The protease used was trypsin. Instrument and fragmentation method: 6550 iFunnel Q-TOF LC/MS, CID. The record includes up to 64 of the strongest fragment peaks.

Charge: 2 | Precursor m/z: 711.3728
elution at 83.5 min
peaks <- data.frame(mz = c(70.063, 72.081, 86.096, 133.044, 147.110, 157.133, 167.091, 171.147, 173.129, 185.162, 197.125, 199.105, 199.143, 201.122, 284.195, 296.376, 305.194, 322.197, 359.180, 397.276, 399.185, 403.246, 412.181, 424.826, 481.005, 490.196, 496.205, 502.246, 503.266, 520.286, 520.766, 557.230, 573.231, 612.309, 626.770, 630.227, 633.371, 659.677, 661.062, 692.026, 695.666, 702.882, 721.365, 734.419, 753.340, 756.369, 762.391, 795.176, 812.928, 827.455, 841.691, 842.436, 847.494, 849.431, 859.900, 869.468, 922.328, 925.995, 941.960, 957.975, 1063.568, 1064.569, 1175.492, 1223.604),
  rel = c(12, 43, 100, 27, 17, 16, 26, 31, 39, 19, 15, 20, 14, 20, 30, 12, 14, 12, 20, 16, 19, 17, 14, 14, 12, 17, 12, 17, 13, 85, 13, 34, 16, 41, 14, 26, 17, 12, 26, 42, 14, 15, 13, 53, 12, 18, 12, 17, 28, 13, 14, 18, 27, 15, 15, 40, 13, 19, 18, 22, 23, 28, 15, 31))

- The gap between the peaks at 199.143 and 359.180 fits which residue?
  gap=160.037; residue=cysteine (C) with carbamidomethylation; residue mass=160.031

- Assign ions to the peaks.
  y4 520.286
y5 +I 633.371
y6 +T 734.419
y7 +L 847.494
y9 +SE 1063.568
y10 +C[Carbamidomethyl] 1223.604
y10++ 612.309
b2 +VV 199.143
b3 +C[Carbamidomethyl] 359.180
y4-NH3 503.266
b5-H2O 557.230
a2 171.147
internal C[Carbamidomethyl]SEL 490.196
P immonium 70.063
V immonium 72.081
L/I immonium 86.096
y9 isotope 1064.569

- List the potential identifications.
  1. VVC[Carbamidomethyl]SELTIPTFR, probability 99%

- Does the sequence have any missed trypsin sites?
  There are none.

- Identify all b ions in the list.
  b2 and b3.

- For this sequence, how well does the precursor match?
  The deviation from the calculated m/z of 711.3765 is -5.2 ppm.

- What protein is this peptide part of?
  Chalcone synthase 3 (CHS3, A0A0M3STX2), residues 194 to 205; it is shared, with other genes numbering 9.